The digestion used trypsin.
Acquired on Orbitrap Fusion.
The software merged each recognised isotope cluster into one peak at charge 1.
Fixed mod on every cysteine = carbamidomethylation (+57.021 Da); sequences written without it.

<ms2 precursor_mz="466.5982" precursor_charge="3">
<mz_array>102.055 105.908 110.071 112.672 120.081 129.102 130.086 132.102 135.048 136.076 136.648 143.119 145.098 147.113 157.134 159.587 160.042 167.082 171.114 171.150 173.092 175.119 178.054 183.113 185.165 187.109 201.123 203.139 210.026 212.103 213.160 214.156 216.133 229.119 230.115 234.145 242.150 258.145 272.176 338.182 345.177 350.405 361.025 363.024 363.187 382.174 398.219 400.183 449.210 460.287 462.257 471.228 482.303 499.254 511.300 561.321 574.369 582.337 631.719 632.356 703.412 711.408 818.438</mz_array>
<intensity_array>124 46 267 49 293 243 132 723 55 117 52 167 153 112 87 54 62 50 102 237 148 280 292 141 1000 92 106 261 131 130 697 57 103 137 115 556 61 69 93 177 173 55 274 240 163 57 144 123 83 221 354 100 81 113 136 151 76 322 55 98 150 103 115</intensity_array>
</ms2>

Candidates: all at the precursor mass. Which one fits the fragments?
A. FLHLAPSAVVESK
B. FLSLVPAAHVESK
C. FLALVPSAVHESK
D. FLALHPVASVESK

Answer: A
Matching the b and y ions to the spectrum gives 9 for A, 4 for B, 3 for C and 5 for D.

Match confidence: 99%
Marked peaks: 147.113: y1 | 234.145: y2 | 363.187: y3 | 462.257: y4 | 561.321: y5 | 632.356: y6 | 398.219: b3 | 511.300: b4 | 582.337: b5 | 129.102: y1-18 | 130.086: y1-17 | 216.133: y2-18 | 345.177: y3-18 | 173.092: y3-18^2 | 258.145: SAV internal | 102.055: imm. E | 110.071: imm. H | 120.081: imm. F